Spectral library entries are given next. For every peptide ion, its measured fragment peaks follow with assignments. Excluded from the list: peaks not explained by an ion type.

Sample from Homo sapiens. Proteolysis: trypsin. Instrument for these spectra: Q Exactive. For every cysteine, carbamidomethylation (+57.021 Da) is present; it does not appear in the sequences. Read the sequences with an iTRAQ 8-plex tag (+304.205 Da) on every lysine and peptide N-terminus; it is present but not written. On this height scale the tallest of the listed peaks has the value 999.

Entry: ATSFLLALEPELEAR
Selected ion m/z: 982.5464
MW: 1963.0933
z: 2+
mz           Height       label
======================================
1487.787     239          y13+
1140.614     314          y10+
1027.543     419          y9+
1008.597     252          b7+
937.556      247          b6+
824.471      380          b5+
714.377      665          y6+
711.390      222          b4+
683.399      237          a4+
564.322      232          b3+
488.282      228          y4+
376.246      999          b1+
305.208      537          cleaved tag
246.155      418          y2+
175.120      494          y1+
P(correct): 0.99

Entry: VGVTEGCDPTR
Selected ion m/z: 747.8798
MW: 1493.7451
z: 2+
mz           Height       label
======================================
1122.538     74           b8+
1091.478     214          y10+
935.388      67           y8+
705.298      102          y6+
560.368      66           b3+
532.374      46           a3+
461.299      125          b2+
404.278      295          b1+
376.283      85           a1+
373.219      999          y3+
356.192      122          y3-NH3+
355.208      45           y3-H2O+
259.140      42           y2-NH3+
199.109      36           int(PT)
175.119      297          y1+
P(correct): 0.99

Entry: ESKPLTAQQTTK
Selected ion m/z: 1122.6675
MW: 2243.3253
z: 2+
mz           Height       label
======================================
1291.750     674          y9+
1163.718     217          b5+
980.565      215          y6+
953.580      688          b3+
935.567      488          b3-H2O+
925.591      341          a3+
653.411      404          y3+
552.363      464          y2+
521.282      280          b2+
451.315      945          y1+
434.252      999          b1+
305.209      571          cleaved tag
P(correct): 0.99